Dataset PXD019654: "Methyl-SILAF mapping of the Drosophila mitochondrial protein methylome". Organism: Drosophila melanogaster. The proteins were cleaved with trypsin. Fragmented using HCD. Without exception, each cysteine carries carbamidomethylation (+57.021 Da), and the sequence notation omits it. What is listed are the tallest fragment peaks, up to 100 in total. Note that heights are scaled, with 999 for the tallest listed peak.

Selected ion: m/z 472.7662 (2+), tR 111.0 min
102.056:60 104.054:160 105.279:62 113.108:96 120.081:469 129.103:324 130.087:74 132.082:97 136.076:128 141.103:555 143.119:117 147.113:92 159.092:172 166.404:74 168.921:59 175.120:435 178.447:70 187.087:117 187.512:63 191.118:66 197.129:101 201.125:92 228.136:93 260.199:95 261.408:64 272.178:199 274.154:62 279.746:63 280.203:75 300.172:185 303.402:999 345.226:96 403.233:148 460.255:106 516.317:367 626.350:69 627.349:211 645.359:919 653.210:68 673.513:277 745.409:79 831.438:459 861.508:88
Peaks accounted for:
mz,ion
645.359,y5
831.438,y6
175.120,y1
516.317,y4
627.349,y5-H2O
272.178,a2
300.172,b2
159.092,Imm-W
403.233,y3
102.056,Imm-E
Sequences that fit:
* IWEILDR (secure, 99%)
Mods: none
Molecular formula: C44H69N11O12
Share of listed intensity explained: 38%
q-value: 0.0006
Measured neutral mass: 943.518 Da